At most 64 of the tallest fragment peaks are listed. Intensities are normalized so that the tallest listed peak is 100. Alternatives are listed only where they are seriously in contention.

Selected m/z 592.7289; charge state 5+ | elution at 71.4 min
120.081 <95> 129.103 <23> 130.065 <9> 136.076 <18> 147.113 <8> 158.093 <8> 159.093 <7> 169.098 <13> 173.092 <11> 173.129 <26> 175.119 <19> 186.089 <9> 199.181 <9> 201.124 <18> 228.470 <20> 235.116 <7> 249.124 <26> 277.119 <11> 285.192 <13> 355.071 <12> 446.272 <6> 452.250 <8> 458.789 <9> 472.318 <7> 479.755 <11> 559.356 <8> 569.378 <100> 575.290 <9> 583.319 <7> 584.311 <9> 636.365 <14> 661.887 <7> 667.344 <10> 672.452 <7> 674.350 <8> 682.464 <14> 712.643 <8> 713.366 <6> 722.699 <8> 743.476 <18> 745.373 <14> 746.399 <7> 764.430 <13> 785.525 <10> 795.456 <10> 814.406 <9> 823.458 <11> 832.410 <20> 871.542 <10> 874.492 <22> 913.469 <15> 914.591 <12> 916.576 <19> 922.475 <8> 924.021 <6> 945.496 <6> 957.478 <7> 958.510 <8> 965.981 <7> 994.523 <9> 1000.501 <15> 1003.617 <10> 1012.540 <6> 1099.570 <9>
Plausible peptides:
1) LSAFRPWSPAVSASEKELSPHLPALIR	highly likely
Modified residues: none; Chemical formula: C136H215N37O37; Theoretical neutral mass: 2958.6080 Da; Precursor mass error: +0.1 ppm; Intensity explained: 47%; Backbone bonds with an ion: 12 of 26; From protein: Ski oncogene (SKI, P12755); Position in protein: 376-402; Taxon: Homo sapiens; Precursor neutral mass: 2958.608 Da; Stretches of unproven order: L1-S2, A3-S8, P9-A10, S12-A13, S14-E17, P20-H21, A24-I26
Peak labels:
120.081,Imm-F
158.093,y1-NH3
159.093,Imm-W
169.098,internal-PA
173.129,a2
175.119,y1
201.124,b2
285.192,y5 2+
458.789,y8 2+
472.318,y4
569.378,y5
682.464,y6
795.456,y14 2+
874.492,y16 2+
913.469,b17-H2O 2+
916.576,y8
922.475,b17 2+
924.021,y17 2+
945.496,b8
1003.617,y9

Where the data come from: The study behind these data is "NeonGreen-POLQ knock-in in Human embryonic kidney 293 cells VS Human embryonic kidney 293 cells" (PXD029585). The sample was taken from Homo sapiens. Sample details: strain: HEK-293T; material: nuclear extract; extract: mNeonGreen-Trap immunoprecipitation. The proteins underwent trypsin digestion. The instrument in this experiment was Orbitrap Exploris 480; ions were fragmented by HCD.